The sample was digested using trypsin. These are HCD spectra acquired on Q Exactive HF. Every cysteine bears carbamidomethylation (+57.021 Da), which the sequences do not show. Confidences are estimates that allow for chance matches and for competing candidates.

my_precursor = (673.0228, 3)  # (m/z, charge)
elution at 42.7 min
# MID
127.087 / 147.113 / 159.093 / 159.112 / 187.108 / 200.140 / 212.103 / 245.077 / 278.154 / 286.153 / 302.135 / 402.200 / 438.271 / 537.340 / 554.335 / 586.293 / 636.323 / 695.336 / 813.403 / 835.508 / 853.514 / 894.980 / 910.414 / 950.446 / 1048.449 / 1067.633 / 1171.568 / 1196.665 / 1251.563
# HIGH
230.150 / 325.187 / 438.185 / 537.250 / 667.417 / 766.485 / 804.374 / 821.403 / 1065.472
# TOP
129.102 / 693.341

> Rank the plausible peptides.
TKPNLIVSVDEQGVVCMK
Conf.: 0.99

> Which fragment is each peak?
129.102 = y1-H2O; 147.113 = y1; 159.112 = internal-VS-CO; 187.108 = internal-VS; 212.103 = internal-PN; 230.150 = b2; 245.077 = internal-DE; 278.154 = y2; 302.135 = internal-SVD; 325.187 = internal-PNL; 438.185 = y3; 438.271 = internal-PNLI; 537.250 = y4; 537.340 = internal-PNLIV; 554.335 = b5; 636.323 = y5; 667.417 = b6; 693.341 = y6; 766.485 = b7; 804.374 = y7-NH3; 821.403 = y7; 835.508 = b8-H2O; 853.514 = b8; 950.446 = y8; 1048.449 = y9-NH3; 1065.472 = y9; 1196.665 = b11; 1251.563 = y11

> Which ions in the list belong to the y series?
y1, y2, y3, y4, y5, y6, y7, y8, y9 and y11.

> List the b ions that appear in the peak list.
b2, b5, b6, b7, b8 and b11.